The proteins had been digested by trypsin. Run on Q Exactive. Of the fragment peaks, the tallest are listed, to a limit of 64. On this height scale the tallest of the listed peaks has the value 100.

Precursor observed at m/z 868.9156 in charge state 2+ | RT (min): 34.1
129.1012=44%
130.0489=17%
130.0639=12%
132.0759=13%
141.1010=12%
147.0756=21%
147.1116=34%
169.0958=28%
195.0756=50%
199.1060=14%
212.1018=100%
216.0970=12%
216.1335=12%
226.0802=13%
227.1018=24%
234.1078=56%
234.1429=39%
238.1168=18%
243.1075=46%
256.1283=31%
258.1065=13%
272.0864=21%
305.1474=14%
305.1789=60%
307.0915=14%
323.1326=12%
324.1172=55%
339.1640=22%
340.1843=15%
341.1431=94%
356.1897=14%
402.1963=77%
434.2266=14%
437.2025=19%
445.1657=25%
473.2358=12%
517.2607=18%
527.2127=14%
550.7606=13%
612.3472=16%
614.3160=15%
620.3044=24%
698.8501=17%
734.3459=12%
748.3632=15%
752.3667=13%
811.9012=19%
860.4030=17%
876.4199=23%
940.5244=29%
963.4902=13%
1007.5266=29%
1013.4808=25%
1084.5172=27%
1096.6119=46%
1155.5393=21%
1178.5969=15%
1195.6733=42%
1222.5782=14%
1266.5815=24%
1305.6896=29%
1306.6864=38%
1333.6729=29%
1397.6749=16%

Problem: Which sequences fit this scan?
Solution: NPEIQAAHQQWEASK
How sure: almost certain, 99%

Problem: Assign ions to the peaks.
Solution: 212.1018 is b2, 341.1431 is b3, 305.1789 is y3, 324.1172 is b3-NH3, 195.0756 is b2-NH3, 129.1012 is y1-H2O, 234.1429 is y2, 147.1116 is y1, 1084.5172 is y9, 1013.4808 is y8, 1266.5815 is y11-NH3, 227.1018 is int PE, 620.3044 is y5, 876.4199 is y7, 1155.5393 is y10, 437.2025 is b4-NH3, 811.9012 is y14 2+, 860.4030 is precursor-NH3 2+, 698.8501 is y12 2+, 748.3632 is y6, 340.1843 is int PEI, 434.2266 is y4, 199.1060 is int PE-CO, 752.3667 is b13 2+, 550.7606 is b10-NH3 2+, 323.1326 is b3-H2O, 216.1335 is y2-H2O
Further peaks fit a co-eluting peptide: RPQPEINATPASAPASQ (2+), giving 147.0756 is y1, 234.1078 is y2, 305.1474 is y3, 402.1963 is y4, 473.2358 is y5, 1007.5266 is b9